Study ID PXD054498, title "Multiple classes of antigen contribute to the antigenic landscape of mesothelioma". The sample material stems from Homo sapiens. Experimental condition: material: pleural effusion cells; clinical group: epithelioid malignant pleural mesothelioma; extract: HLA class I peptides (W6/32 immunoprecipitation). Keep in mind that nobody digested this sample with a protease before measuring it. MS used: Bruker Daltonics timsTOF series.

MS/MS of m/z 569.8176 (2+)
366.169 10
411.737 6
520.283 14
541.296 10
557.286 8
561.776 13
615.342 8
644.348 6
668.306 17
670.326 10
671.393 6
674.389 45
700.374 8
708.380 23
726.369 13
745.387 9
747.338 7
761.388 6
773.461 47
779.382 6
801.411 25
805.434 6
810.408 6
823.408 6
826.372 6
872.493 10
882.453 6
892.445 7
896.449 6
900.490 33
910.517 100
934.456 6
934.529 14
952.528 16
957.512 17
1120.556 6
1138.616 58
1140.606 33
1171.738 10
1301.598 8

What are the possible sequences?
VEHVSRLLW
Assignment confidence: 99%
Other contenders: none found

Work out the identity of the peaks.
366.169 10 b3
411.737 6 n/a
520.283 14 y8^2+
541.296 10 n/a
557.286 8 n/a
561.776 13 n/a
615.342 8 n/a
644.348 6 n/a
668.306 17 n/a
670.326 10 n/a
671.393 6 n/a
674.389 45 y5
700.374 8 n/a
708.380 23 b6
726.369 13 n/a
745.387 9 n/a
747.338 7 n/a
761.388 6 n/a
773.461 47 y6
779.382 6 n/a
801.411 25 n/a
805.434 6 n/a
810.408 6 n/a
823.408 6 n/a
826.372 6 n/a
872.493 10 n/a
882.453 6 n/a
892.445 7 n/a
896.449 6 n/a
900.490 33 n/a
910.517 100 y7
934.456 6 n/a
934.529 14 b8
952.528 16 n/a
957.512 17 n/a
1120.556 6 n/a
1138.616 58 prec
1140.606 33 n/a
1171.738 10 n/a
1301.598 8 n/a

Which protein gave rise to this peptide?
Rho GTPase-activating protein 4 (ARHGAP4, P98171), residues 614 to 622.

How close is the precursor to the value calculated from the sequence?
Against the calculated m/z of 569.8220, the error is -7.7 ppm.

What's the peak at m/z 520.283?
Ion y8^2+ is the peak at m/z 520.283: the last 8 residues (EHVSRLLW), charge 2+.

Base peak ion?
m/z 910.517, ion y7, the last 7 residues (HVSRLLW), charge 1+.